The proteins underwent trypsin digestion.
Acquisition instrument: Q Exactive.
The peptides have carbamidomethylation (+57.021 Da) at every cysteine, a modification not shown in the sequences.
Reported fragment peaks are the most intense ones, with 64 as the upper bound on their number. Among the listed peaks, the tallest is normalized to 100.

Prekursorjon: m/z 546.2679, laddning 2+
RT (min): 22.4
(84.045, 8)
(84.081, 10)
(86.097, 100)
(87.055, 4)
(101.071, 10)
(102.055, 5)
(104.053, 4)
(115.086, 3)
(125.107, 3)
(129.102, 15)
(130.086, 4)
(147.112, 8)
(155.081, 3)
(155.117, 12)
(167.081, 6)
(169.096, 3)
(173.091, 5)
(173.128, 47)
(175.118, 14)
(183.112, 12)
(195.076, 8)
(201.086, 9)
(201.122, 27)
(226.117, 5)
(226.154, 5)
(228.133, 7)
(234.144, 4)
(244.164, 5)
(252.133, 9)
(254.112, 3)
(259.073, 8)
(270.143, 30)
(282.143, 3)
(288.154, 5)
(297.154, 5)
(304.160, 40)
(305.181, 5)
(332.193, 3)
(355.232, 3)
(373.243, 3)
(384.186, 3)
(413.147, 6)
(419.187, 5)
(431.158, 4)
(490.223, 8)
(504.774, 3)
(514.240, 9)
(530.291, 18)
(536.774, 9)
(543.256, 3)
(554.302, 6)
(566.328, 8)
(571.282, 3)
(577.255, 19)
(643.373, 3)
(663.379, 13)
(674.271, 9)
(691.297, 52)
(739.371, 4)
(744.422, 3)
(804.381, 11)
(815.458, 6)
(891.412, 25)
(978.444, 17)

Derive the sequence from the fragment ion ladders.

The precursor appears at m/z 546.2679 with charge 2+; its neutral mass is 1090.521 Da.

The y ions, taken from the C-terminus, build up from water plus a proton (19.018):
y1 175.118: +156.100 = R
y2 304.160: +129.042 = E
y3 419.187: +115.027 = D
y4 490.223: +71.036 = A
y5 577.255: +87.032 = S
y6 691.297: +114.042 = N
y7 804.381: +113.084 = L/I
y8 891.412: +87.031 = S
y9 978.444: +87.032 = S
Delta mass, final y ion to intact peptide (MH+): 113.08 = L/I

b series, N-terminal end first, starting from the mass of a proton (1.007):
b2 201.122: +200.115 = tentatively L/I + S, or T + V, order unknown
b3 288.154: +87.032 = S

matched_peptide = LSSINSADER; calculated_mass = 1090.525 Da. Telling L from I takes more than these masses.

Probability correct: 99%
Matched peaks:
175.12	y1
304.16	y2
419.19	y3
490.22	y4
577.26	y5
691.30	y6
804.38	y7
891.41	y8
978.44	y9
201.12	b2
288.15	b3
674.27	y6-NH3
183.11	b2-H2O
270.14	b3-H2O
173.13	a2
228.13	internal IN
84.05	imm E-H2O
86.10	imm L/I
87.06	imm N
102.06	imm E